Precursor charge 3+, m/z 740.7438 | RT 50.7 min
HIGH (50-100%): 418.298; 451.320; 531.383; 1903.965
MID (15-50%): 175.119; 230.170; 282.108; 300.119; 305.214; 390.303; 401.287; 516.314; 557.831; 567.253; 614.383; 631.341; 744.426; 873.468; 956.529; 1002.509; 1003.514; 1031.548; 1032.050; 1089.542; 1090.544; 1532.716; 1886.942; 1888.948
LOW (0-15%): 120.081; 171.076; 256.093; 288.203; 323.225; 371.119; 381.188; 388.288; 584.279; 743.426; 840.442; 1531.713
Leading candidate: (tmtpro)-IIPGSRADFSEEYK(tmtpro)
Estimated confidence: high, 90%
PTMs: a TMTpro tag on the N-terminus and a TMTpro tag on K14 | Formula: C88[13C]14H160N20[15N]4O30 | Calculated monoisotopic mass: 2219.2083 Da | Explained intensity: 38% | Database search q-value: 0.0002 | From protein: 2',3'-cyclic-nucleotide 3'-phosphodiesterase (Cnp, P13233) | Taxon: Rattus norvegicus | Residues whose order the peaks leave open: P3-D8, F9-E11
Annotated peaks: [(120.081, "F immonium"), (305.214, "whole tag"), (390.303, "a1+"), (418.298, "b1+"), (451.320, "y1+"), (531.383, "b2+"), (557.831, "b8++"), (584.279, "PGSRAD internal"), (614.383, "y2+"), (743.426, "y3+"), (1089.542, "y6-NH3+"), (1090.544, "y6-NH3+ 13C")]

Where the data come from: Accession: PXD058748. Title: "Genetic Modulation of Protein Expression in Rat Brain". The sample material stems from Rattus norvegicus. Recorded for this sample: material: whole brain. Proteins were digested with trypsin. These are HCD spectra acquired on Orbitrap Fusion.